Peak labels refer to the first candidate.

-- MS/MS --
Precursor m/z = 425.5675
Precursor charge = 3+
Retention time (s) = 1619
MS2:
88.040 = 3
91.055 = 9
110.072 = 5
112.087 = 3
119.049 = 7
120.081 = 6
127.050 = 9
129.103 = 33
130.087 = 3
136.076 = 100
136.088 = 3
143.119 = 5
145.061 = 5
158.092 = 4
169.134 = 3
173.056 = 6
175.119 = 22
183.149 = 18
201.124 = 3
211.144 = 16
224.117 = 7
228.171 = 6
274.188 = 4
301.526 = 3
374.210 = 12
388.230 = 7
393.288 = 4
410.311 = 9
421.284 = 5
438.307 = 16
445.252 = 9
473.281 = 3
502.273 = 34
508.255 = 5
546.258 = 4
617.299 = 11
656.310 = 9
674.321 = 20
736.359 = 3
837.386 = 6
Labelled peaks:
* 175.119 = y1 +R
* 274.188 = y2 +V
* 388.230 = y3 +N
* 445.252 = y4 +G
* 502.273 = y5 +G
* 617.299 = y6 +D
* 674.321 = y7 +G
* 837.386 = y8 +Y
* 228.171 = b2 +KV
* 438.307 = b4 +PL
* 158.092 = y1-NH3
* 656.310 = y7-H2O
* 211.144 = b2-NH3
* 421.284 = b4-NH3
* 410.311 = a4
* 145.061 = GD-CO internal
* 173.056 = GD internal
* 374.210 = PLY internal
* 546.258 = PLYGD internal
* 88.040 = imm. D
* 112.087 = imm. R-NH3
* 136.076 = imm. Y
Leading candidate: KVPLYGDGGNVR
ID confidence: 99%
Molecular formula: C56H91N17O17
Calculated monoisotopic mass: 1273.6779 Da
Precursor mass error: +2.2 ppm
Matched intensity: 70%
Protein: dTDP-glucose 4,6-dehydratase (rfbB, A0ABY6I541)
Measured neutral mass: 1273.681 Da
Order taken from the database: K1-V2, P3-L4

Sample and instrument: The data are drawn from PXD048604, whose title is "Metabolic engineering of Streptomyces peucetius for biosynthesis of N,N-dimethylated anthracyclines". The sample under study is from Streptomyces peucetius subsp. caesius. Proteins were proteolysed with trypsin. Spectra were acquired by HCD fragmentation; the instrument was Q Exactive HF.